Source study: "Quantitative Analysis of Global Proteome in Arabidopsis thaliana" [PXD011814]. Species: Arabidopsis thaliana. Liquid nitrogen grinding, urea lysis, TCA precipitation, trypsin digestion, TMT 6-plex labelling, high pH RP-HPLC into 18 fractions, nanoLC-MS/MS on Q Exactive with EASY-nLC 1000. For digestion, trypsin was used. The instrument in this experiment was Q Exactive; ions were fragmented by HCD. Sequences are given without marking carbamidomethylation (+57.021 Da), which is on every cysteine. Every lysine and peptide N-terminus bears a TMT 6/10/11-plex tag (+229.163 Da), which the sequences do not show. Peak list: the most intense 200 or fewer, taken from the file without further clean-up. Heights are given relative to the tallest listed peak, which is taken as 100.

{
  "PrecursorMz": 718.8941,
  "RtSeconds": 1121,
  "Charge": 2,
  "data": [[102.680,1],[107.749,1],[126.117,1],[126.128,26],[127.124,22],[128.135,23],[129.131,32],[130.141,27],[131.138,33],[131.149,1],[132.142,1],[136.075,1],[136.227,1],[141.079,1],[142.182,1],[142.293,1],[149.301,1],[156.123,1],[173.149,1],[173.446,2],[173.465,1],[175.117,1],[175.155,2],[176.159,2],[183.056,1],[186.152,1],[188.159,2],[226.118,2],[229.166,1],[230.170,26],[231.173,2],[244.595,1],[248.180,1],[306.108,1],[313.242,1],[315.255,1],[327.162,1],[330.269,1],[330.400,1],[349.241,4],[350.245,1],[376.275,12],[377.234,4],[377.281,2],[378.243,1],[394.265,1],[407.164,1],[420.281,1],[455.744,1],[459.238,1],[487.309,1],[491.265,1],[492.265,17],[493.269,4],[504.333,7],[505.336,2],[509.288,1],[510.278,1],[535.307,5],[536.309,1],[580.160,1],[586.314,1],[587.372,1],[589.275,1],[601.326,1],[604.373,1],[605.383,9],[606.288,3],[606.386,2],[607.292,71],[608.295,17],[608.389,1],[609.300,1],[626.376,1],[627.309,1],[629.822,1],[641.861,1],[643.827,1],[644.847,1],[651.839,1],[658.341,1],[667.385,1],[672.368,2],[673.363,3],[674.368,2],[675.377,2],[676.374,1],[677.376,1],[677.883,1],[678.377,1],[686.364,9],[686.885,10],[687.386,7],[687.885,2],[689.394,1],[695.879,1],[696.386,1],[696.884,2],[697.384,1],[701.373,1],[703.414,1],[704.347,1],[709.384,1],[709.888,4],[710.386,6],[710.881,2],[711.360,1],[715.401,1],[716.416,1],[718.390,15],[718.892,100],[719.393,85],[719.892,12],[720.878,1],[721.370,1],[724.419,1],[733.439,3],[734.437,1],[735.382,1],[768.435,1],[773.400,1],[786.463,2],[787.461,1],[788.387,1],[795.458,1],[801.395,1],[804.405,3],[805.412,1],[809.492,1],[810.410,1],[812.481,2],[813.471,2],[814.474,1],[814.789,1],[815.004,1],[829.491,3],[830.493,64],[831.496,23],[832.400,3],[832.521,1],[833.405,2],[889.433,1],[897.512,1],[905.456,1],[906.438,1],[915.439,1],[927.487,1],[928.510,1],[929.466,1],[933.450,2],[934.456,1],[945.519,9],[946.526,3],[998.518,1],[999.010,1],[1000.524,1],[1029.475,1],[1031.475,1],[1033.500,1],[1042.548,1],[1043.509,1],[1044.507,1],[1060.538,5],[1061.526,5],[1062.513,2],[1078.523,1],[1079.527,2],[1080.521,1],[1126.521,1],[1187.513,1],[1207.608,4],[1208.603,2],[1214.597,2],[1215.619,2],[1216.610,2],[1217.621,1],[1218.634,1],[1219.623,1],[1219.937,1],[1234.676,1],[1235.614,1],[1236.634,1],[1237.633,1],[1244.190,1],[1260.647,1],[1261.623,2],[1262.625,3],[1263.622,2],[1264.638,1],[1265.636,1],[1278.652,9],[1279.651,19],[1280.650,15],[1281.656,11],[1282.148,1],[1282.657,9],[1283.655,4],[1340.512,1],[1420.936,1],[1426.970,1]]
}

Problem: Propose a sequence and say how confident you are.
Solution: FDDPQTQK, almost certain

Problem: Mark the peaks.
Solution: reporter ion at 126.12; reporter ion at 126.13; reporter ion at 127.12; reporter ion at 128.14; reporter ion at 129.13; reporter ion at 130.14; reporter ion at 131.14; reporter ion at 131.15; reporter ion isotope at 132.14; PQ internal at 226.12; tag ion at 230.17; tag ion isotope at 231.17; a1 at 349.24; a1 isotope at 350.25; y1 at 376.28; b1 at 377.23; y1 isotope at 377.28; y2-NH3 at 487.31; b2 at 492.27; b2 isotope at 493.27; y2 at 504.33; y2 isotope at 505.34; y3-H2O at 587.37; b3-H2O at 589.28; y3 at 605.38; y3 isotope at 606.39; b3 at 607.29; b3 isotope at 608.30; b3 2nd isotope at 609.30; b4 at 704.35; p-H2O^2+ at 709.89; p-H2O^2+ isotope at 710.39; p-H2O^2+ 2nd isotope at 710.88; y4-NH3 at 716.42; p^2+ at 718.89; p^2+ isotope at 719.39; p^2+ 2nd isotope at 719.89; y4 at 733.44; y4 isotope at 734.44; a5 at 804.41; a5 isotope at 805.41; y5-H2O at 812.48; y5-NH3 at 813.47; y5-NH3 isotope at 814.47; y5 at 830.49; y5 isotope at 831.50; b5 at 832.40; b5 isotope at 833.41; a6 at 905.46; b6-H2O at 915.44; b6 at 933.45; b6 isotope at 934.46; y6 at 945.52; y6 isotope at 946.53; y7 at 1060.54

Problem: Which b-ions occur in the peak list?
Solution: b1, b2, b3, b4, b5 and b6.

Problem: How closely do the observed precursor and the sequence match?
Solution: Theoretical m/z 718.8929; mass error +1.6 ppm.

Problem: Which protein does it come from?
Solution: Heat shock 70 kDa protein 9, mitochondrial (HSP70-9, Q8GUM2), residues 127 to 134; number of other genes with the same peptide: 5.